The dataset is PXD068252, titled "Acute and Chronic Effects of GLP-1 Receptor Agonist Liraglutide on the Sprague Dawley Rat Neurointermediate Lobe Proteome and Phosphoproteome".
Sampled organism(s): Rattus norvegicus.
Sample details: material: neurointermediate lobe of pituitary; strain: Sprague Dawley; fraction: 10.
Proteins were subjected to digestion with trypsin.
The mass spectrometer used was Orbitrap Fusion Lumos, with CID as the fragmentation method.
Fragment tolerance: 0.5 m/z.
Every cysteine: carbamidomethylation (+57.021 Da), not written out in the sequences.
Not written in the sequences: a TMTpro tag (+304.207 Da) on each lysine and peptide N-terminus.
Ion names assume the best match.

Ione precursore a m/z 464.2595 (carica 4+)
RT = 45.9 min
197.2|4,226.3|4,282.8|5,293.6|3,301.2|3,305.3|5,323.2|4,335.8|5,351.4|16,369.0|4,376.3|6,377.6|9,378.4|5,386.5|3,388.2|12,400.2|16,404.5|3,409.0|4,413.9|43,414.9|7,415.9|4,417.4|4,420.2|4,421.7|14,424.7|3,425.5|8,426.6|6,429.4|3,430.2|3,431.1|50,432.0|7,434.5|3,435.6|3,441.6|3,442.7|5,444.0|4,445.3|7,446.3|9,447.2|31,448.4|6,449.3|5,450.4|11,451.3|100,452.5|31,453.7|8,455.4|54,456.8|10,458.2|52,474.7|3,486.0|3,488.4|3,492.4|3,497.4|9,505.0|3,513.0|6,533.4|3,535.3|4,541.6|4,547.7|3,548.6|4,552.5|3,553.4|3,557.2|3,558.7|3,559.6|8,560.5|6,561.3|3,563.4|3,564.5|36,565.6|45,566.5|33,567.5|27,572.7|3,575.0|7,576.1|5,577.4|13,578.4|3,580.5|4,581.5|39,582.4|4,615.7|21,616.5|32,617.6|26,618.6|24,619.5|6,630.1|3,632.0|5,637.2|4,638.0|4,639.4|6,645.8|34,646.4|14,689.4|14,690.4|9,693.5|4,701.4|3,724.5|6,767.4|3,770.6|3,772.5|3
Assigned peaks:
y1 451.3
y2 564.5
y5^2 497.4
y6^2 565.6
y6^3 377.6
b1 376.3
b3 577.4
b4 724.5
b7^2 581.5
b7^3 388.2
b8^2 645.8
b8^3 or b5^2 431.1
y1 isotope 452.5
b3 isotope 578.4
What it could be:
#1 ASNFHYHELK - confident
Mods: only the fixed ones; Intensity explained: 35%; Protein: Calcium-activated potassium channel subunit alpha-1 (Kcnma1, Q62976); Residues: 813-822